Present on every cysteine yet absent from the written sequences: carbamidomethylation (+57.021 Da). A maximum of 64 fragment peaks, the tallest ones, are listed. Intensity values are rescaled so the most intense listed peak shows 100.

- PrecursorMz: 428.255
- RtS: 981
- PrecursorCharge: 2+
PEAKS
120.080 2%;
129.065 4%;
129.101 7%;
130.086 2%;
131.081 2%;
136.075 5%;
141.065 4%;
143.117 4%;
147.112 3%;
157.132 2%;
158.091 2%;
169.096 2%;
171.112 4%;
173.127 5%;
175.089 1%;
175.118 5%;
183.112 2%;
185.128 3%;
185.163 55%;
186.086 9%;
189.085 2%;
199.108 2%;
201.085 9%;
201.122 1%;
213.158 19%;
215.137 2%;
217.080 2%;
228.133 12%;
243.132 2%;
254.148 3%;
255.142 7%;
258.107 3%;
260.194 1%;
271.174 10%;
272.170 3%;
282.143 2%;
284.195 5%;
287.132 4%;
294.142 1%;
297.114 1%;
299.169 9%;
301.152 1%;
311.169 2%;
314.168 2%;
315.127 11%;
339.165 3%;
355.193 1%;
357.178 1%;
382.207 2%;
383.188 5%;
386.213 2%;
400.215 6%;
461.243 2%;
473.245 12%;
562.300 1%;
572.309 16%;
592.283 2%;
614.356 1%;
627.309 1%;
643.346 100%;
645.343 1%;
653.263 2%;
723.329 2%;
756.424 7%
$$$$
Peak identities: 143.117 is internal AV-CO | 157.132 is internal IA-CO | 158.091 is y1-NH3 | 171.112 is internal AV | 175.118 is y1 | 185.128 is internal IA | 185.163 is a2 | 213.158 is b2 | 255.142 is y2-NH3 | 272.170 is y2 | 284.195 is b3 | 386.213 is y3 | 473.245 is y4 | 572.309 is y5 | 643.346 is y6 | 756.424 is y7
Top hit: VIAVSNPR, probability 99%
Modifications: none
Share of listed intensity explained: 60%
Bond coverage: 7 of 7
Neutral mass: 854.495 Da
Order not shown by the fragments: none

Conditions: The peptides come from proteins digested with trypsin. Run on Orbitrap Exploris 480, fragmented with HCD.